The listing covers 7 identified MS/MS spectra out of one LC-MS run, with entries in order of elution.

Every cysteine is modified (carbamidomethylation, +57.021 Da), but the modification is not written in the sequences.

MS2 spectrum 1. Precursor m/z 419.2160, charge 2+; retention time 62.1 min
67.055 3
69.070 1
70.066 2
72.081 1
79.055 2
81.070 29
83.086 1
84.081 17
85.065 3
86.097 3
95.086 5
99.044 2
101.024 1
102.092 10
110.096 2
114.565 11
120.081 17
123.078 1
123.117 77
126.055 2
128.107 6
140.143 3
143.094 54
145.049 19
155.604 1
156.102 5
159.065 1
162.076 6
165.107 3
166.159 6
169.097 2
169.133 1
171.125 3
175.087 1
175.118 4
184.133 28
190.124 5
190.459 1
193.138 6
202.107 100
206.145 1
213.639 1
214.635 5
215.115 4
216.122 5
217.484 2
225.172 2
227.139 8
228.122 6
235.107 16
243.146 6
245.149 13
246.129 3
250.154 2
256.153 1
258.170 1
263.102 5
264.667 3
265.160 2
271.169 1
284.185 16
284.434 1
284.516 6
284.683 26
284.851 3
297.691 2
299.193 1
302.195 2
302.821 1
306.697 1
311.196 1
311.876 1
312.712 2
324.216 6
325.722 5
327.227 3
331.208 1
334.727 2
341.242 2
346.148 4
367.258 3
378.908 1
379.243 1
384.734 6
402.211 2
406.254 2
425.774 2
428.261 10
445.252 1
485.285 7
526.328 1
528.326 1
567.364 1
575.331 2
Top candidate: DFFPVGR
Conf.: good
Close rivals: none
Modified residues: none
Matched intensity: 10%
From protein: Quinone oxidoreductase-like protein 1 (Cryzl1, Q921W4)
Measured neutral mass: 836.417 Da
Order not shown by the fragments: D1-F2, V5-G6
Fragment assignments:
imm P 70.07
imm V 72.08
imm F 120.08
y(1)+ 175.12
y(4)++ 214.64
y(2)-NH3+ 215.12
a(2)+ 235.11
b(2)+ 263.10
y(3)+ 331.21
y(4)+ 428.26
y(5)+ 575.33

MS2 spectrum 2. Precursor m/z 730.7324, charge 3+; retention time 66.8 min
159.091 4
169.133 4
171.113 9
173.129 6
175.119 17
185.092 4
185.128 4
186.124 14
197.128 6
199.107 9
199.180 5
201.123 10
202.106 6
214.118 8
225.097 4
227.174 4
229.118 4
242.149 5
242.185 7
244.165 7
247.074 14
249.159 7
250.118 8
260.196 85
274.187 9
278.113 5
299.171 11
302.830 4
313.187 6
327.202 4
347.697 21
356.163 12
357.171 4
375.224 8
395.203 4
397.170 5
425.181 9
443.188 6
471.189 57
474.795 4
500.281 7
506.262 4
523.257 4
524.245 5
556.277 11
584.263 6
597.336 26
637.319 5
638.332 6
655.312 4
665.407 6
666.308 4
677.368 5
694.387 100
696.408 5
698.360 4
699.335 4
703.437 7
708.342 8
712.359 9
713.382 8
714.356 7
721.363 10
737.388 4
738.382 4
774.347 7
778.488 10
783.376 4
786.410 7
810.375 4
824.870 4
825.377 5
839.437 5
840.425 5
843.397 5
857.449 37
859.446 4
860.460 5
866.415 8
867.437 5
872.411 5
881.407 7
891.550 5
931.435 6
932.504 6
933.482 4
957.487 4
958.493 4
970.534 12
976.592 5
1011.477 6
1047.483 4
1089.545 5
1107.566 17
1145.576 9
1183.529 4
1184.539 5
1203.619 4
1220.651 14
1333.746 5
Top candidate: EDPTPSKPVVGIIYPPPEVR
Conf.: good
Close rivals: none
Modified residues: none
Matched intensity: 32%
Measured neutral mass: 2189.175 Da
Order not shown by the fragments: E1-G11, P17-E18
Fragment assignments:
y(1)+ 175.12
y(2)+ 274.19
y(5)++ 299.17
int(PSK) 313.19
y(6)++ 347.70
y(4)+ 500.28
y(5)+ 597.34
y(6)-NH3+ 677.37
y(6)+ 694.39
y(7)-H2O+ 839.44
y(7)-NH3+ 840.43
y(7)+ 857.45
y(8)+ 970.53
b(11)+ 1107.57
b(12)-NH3+ 1203.62
b(12)+ 1220.65
b(13)+ 1333.75

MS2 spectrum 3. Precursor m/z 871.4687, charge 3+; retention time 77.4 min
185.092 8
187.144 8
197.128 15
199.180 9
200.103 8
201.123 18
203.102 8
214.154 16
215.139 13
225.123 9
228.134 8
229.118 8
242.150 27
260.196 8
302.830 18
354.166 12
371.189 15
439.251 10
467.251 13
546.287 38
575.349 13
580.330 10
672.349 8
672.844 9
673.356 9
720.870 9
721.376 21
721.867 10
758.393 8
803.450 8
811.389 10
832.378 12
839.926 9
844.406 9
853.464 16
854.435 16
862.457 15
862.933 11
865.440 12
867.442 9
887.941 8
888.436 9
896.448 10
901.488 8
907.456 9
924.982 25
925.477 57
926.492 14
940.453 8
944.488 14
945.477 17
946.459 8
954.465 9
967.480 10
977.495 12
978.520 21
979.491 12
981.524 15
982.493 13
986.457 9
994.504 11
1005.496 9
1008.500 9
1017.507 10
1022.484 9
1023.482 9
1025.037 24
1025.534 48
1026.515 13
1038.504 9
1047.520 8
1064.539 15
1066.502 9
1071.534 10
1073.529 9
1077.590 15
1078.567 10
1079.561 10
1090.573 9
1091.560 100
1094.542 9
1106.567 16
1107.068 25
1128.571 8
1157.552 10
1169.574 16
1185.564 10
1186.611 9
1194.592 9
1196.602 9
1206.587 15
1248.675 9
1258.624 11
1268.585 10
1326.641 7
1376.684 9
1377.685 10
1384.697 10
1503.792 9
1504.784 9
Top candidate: QLEILQLAQAQGLDPPSHHFELK
Conf.: firm
Close rivals: none
Modified residues: none
Matched intensity: 28%
From protein: Coiled-coil and C2 domain-containing protein 1B (Cc2d1b, Q8BRN9)
Measured neutral mass: 2611.384 Da
Order not shown by the fragments: Q1-L2, A8-A10, G12-L13, P16-H18, H19-E21, L22-K23
Fragment assignments:
a(2)+ 214.15
b(2)-NH3+ 225.12
b(2)+ 242.15
y(2)+ 260.20
b(3)-NH3+ 354.17
b(3)+ 371.19
b(4)-NH3+ 467.25
y(9)++ 546.29
b(5)-NH3+ 580.33
y(5)+ 673.36
y(16)++ 887.94
y(16)++ M+1 888.44
y(17)++ 944.49
y(8)-NH3+ 977.50
y(8)+ 994.50
y(18)++ 1008.50
y(9)+ 1091.56
y(10)+ 1206.59
y(12)+ 1376.68
y(12)+ M+1 1377.69
b(14)-H2O+ 1503.79
y(13)+ 1504.78

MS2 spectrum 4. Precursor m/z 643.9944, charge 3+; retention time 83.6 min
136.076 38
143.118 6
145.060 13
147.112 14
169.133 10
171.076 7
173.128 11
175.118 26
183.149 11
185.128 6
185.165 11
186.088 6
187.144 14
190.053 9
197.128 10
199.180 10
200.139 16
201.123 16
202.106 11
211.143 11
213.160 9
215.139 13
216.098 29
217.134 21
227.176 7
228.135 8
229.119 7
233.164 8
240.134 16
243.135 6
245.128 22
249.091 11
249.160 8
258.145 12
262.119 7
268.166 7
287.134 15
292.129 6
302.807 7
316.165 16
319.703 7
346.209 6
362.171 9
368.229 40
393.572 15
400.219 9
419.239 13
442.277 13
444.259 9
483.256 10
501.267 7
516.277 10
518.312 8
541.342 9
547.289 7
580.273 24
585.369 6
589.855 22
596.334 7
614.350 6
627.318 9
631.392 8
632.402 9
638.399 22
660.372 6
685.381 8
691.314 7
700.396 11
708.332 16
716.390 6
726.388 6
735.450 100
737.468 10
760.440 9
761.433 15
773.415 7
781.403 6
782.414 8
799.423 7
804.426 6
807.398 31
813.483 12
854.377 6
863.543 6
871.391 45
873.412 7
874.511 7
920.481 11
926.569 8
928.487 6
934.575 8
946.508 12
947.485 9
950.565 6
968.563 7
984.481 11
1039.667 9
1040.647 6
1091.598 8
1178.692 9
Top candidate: SGAALTLANFIYQSM[+15.9949]AQK
Conf.: firm
Close rivals: none
Modified residues: oxidation on M15
Matched intensity: 28%
From protein: Unconventional myosin-Ia (Myo1a, O88329)
Measured neutral mass: 1928.961 Da
Order not shown by the fragments: S1-G2, S14-M15, A16-Q17
Fragment assignments:
imm Y 136.08
b(2)+ 145.06
y(1)+ 147.11
b(3)+ 216.10
y(2)-NH3+ 258.15
b(4)+ 287.13
y(3)+ 346.21
b(5)+ 400.22
b(6)-H2O+ 483.26
b(6)+ 501.27
y(5)-CH4SO+ 516.28
y(5)+ 580.27
b(7)-H2O+ 596.33
b(7)+ 614.35
b(8)+ 685.38
y(6)-NH3+ 691.31
y(6)+ 708.33
b(9)+ 799.42
y(7)-CH4SO+ 807.40
y(7)-NH3+ 854.38
y(7)+ 871.39
y(8)-CH4SO+ 920.48
b(10)-H2O+ 928.49
y(8)+ 984.48

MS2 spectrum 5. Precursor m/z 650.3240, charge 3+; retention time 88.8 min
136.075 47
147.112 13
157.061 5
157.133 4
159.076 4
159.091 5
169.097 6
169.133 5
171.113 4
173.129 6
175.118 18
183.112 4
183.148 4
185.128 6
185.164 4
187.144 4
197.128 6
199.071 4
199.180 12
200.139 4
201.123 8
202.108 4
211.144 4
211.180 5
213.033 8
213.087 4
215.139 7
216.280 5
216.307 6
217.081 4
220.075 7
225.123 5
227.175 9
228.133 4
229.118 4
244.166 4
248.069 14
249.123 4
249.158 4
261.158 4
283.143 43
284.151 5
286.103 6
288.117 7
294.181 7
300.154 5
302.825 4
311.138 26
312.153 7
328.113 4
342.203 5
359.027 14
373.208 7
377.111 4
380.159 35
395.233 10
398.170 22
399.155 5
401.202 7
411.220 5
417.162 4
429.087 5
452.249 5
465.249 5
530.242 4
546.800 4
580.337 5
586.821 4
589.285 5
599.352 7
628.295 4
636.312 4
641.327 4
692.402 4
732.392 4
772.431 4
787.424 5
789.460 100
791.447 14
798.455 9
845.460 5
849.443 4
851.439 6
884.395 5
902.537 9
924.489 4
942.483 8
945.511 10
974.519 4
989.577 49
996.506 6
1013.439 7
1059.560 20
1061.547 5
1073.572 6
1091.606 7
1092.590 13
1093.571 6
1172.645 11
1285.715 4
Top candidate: SCETDALINFFAKSAFK
Conf.: good
Close rivals: none
Modified residues: only the fixed ones
Matched intensity: 14%
From protein: SEC24 homolog D, COPII coat complex component (Sec24d, Q6NXL1)
Measured neutral mass: 1947.950 Da
Order not shown by the fragments: S1-C2, T4-A6, F11-A12
Fragment assignments:
y(1)+ 147.11
y(3)++ 183.11
a(2)+ 220.08
b(2)+ 248.07
y(2)+ 294.18
b(3)+ 377.11
y(4)+ 452.25
y(5)+ 580.34
y(10)++ 586.82
y(7)+ 798.46
y(15)++ 851.44
y(8)+ 945.51
y(9)+ 1059.56
y(10)+ 1172.65
y(11)+ 1285.72
Probably co-isolated: YFSLPSVIFAR, charge 2, m/z 650.36; its peaks: y(1)+ 175.12, b(2)+ 311.14, b(3)+ 398.17, y(6)+ 692.40, y(7)+ 789.46, y(8)+ 902.54, y(9)+ 989.58

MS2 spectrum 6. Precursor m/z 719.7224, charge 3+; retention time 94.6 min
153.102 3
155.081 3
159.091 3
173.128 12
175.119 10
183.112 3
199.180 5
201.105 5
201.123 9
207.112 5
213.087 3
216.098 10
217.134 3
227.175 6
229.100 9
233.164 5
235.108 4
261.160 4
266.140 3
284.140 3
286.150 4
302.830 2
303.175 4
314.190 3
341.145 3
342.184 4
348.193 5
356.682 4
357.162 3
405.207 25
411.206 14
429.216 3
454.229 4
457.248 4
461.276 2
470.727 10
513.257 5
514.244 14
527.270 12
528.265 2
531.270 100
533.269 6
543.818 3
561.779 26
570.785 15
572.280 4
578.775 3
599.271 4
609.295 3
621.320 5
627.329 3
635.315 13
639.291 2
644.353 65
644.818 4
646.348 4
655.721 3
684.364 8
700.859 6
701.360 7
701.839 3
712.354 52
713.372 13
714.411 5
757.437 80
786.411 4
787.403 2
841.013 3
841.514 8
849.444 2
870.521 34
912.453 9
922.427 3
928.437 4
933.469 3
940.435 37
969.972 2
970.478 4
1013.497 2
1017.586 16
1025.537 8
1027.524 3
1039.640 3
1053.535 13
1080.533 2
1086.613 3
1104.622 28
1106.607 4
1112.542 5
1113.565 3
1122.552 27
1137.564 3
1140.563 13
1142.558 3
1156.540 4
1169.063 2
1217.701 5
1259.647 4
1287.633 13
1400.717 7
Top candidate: RPACGGLPMISFLILPMQR
Conf.: firm
Close rivals: none
Modified residues: only the fixed ones
Matched intensity: 75%
From protein: Rho guanine nucleotide exchange factor 16 (Arhgef16, Q3U5C8)
Measured neutral mass: 2156.145 Da
Order not shown by the fragments: R1-G6, P16-M17
Fragment assignments:
int(IS-CO) 173.13
y(1)+ 175.12
int(IS-H2O) 183.11
int(LI-CO) 199.18
int(PM-CO) 201.11
int(IS) 201.12
int(SF-CO) 207.11
int(LI) 227.18
int(PM) 229.10
int(FL-CO) 233.16
int(SF) 235.11
int(FL) 261.16
y(4)++ 266.14
y(2)-NH3+ 286.15
y(2)+ 303.18
int(LPM) 342.18
int(ISF) 348.19
b(7)++ 356.68
b(8)++ 405.21
int(PMIS) 429.22
int(ISFL) 461.28
b(9)++ 470.73
y(4)-H2O+ 513.26
y(4)-NH3+ 514.24
b(10)++ 527.27
y(4)+ 531.27
b(11)-H2O++ 561.78
b(11)++ 570.79
b(6)+ 599.27
y(5)-NH3+ 627.33
b(12)-H2O++ 635.32
y(5)+ 644.35
a(7)+ 684.36
b(13)++ 700.86
b(13)++ M+1 701.36
b(7)+ 712.35
y(6)+ 757.44
y(7)+ 870.52
y(8)+ 1017.59
a(10)+ 1025.54
b(10)+ 1053.54
y(9)-H2O+ 1086.61
y(9)+ 1104.62
b(11)-H2O+ 1122.55
b(11)+ 1140.56
y(10)+ 1217.70
b(12)+ 1287.63
b(13)+ 1400.72

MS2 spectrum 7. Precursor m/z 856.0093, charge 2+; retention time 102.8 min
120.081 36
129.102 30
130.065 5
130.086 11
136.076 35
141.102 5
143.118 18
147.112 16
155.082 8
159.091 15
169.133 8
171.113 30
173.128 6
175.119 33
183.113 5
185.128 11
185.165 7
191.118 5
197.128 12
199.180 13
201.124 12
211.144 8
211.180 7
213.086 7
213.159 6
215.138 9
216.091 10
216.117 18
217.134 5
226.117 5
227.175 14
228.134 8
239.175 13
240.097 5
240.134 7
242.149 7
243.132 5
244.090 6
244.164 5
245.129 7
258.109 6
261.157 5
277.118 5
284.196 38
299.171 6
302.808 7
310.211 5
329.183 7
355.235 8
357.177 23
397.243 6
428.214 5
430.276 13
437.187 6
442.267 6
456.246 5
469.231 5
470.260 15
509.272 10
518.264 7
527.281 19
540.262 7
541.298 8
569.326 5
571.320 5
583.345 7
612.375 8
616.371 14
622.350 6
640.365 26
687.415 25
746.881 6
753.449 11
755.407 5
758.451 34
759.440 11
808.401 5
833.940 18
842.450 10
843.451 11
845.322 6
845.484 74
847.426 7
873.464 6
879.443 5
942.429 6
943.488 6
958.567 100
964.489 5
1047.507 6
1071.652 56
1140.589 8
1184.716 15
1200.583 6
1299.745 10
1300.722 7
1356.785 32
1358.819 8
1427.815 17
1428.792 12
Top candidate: AVLAGDLILSAASVALAR
Conf.: firm
Close rivals: none
Modified residues: none
Matched intensity: 53%
From protein: All trans-polyprenyl-diphosphate synthase PDSS1 (Pdss1, Q33DR2)
Measured neutral mass: 1710.004 Da
Order not shown by the fragments: A1-V2, G5-D6, S13-V14, A15-A17
Fragment assignments:
a(2)+ 143.12
b(2)+ 171.11
int(LS-CO) 173.13
y(1)+ 175.12
int(LS-H2O) 183.11
int(LA) 185.13
int(VL-CO) 185.17
int(LI-CO) 199.18
int(LS) 201.12
int(VL) 213.16
int(LI) 227.18
int(LAG) 242.15
int(AGD) 244.09
b(3)+ 284.20
int(AASV) 329.18
b(4)+ 355.24
int(LAGD) 357.18
y(4)+ 430.28
b(6)-H2O+ 509.27
b(6)+ 527.28
a(7)+ 612.38
y(6)+ 616.37
b(7)-H2O+ 622.35
b(7)+ 640.37
y(7)+ 687.42
b(8)+ 753.45
y(8)+ 758.45
y(9)+ 845.48
y(10)+ 958.57
y(11)+ 1071.65
y(14)+ 1356.79
y(15)+ 1427.82

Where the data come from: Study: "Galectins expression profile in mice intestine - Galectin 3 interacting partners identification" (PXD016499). Sample species: Mus musculus. Experimental condition: strain: C57BL/6; material: jejunum enterocytes. The proteins had been digested by trypsin. MS2 fragmentation method: HCD.